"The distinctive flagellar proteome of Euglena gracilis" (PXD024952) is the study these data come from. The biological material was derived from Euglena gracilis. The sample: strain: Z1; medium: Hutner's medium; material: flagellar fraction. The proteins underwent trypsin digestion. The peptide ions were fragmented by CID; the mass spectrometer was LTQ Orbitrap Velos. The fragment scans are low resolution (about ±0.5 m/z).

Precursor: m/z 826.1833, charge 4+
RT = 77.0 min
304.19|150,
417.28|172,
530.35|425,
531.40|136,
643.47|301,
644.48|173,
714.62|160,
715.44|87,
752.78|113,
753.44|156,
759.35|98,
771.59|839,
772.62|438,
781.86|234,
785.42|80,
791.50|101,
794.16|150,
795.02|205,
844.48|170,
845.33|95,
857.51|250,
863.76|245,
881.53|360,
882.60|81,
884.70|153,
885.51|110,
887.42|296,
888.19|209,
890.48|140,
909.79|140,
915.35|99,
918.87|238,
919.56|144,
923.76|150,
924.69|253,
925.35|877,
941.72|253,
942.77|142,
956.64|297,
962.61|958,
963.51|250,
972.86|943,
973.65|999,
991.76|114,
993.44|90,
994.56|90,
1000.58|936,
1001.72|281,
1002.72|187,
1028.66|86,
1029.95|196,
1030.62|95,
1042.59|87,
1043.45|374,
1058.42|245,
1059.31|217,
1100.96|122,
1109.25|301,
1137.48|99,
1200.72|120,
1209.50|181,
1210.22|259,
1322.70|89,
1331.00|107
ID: KLADNC(cam)TGLQ(deam)GFLAFHAVGGGTGSGLGALLLER (0.40); alternatively KLADN(deam)C(cam)TGLQGFLAFHAVGGGTGSGLGALLLER (0.15)
Measured neutral mass: 3300.704 Da
Matched peaks, assuming the first:
304.19|150 = y2,
417.28|172 = y3,
530.35|425 = y4,
531.40|136 = y4 13C,
643.47|301 = y5,
644.48|173 = unassigned,
714.62|160 = y6,
715.44|87 = y6 13C,
752.78|113 = unassigned,
753.44|156 = unassigned,
759.35|98 = unassigned,
771.59|839 = y7,
772.62|438 = y7 13C,
781.86|234 = unassigned,
785.42|80 = b7-H2O,
791.50|101 = unassigned,
794.16|150 = unassigned,
795.02|205 = unassigned,
844.48|170 = unassigned,
845.33|95 = unassigned,
857.51|250 = unassigned,
863.76|245 = unassigned,
881.53|360 = unassigned,
882.60|81 = unassigned,
884.70|153 = y8,
885.51|110 = y8 13C,
887.42|296 = unassigned,
888.19|209 = unassigned,
890.48|140 = unassigned,
909.79|140 = unassigned,
915.35|99 = unassigned,
918.87|238 = unassigned,
919.56|144 = unassigned,
923.76|150 = b17++ or y9-H2O,
924.69|253 = y9-NH3,
925.35|877 = unassigned,
941.72|253 = y9,
942.77|142 = y9 13C,
956.64|297 = unassigned,
962.61|958 = b30+++,
963.51|250 = unassigned,
972.86|943 = b18++,
973.65|999 = unassigned,
991.76|114 = unassigned,
993.44|90 = unassigned,
994.56|90 = unassigned,
1000.58|936 = b31+++,
1001.72|281 = unassigned,
1002.72|187 = unassigned,
1028.66|86 = y10,
1029.95|196 = unassigned,
1030.62|95 = unassigned,
1042.59|87 = unassigned,
1043.45|374 = b32+++,
1058.42|245 = unassigned,
1059.31|217 = unassigned,
1100.96|122 = y23++,
1109.25|301 = b22++,
1137.48|99 = unassigned,
1200.72|120 = b25-H2O++,
1209.50|181 = unassigned,
1210.22|259 = unassigned,
1322.70|89 = unassigned,
1331.00|107 = unassigned